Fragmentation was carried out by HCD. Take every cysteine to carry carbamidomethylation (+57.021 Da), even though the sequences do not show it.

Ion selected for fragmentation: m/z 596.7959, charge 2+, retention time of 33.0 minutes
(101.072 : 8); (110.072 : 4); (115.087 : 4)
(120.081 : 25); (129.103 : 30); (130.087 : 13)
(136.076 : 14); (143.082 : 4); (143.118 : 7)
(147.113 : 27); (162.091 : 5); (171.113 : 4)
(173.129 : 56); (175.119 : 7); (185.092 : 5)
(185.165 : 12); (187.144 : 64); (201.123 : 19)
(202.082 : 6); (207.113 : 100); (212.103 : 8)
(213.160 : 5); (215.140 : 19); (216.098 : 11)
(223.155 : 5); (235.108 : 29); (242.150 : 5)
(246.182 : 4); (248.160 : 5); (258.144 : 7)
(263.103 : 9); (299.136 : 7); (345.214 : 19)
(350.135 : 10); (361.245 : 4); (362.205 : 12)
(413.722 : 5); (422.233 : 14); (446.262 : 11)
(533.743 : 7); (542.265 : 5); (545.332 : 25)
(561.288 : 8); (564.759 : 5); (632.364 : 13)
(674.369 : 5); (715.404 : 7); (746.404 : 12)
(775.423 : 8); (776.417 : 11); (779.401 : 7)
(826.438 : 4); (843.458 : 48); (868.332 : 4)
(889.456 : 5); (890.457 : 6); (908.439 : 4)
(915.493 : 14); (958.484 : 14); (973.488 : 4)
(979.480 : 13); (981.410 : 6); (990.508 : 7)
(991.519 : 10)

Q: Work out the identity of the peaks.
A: y1 at 147.113, y3 at 361.245, y5 at 545.332, y6 at 632.364, y7 at 746.404, y8 at 843.458, y8++ at 422.233, y9 at 958.484, b2 at 235.108, b3 at 350.135, y1-H2O at 129.103, y1-NH3 at 130.087, y8-NH3 at 826.438, y8-NH3++ at 413.722, a2 at 207.113, internal SP at 185.092, internal TL-CO at 187.144, internal NS at 202.082, internal PN at 212.103, internal TL at 215.140, internal FD at 263.103, internal PNS at 299.136, imm F at 120.081

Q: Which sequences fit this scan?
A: SFDPNSPSTLK (99%)
Likely co-fragmented peptide: SLTNTLDTPTK, charge 2, m/z 595.82; its peaks: b2 at 201.123, y2 at 248.160, y3 at 345.214, y4 at 446.262, y5 at 561.288, y6 at 674.369, y7 at 775.423, y9 at 990.508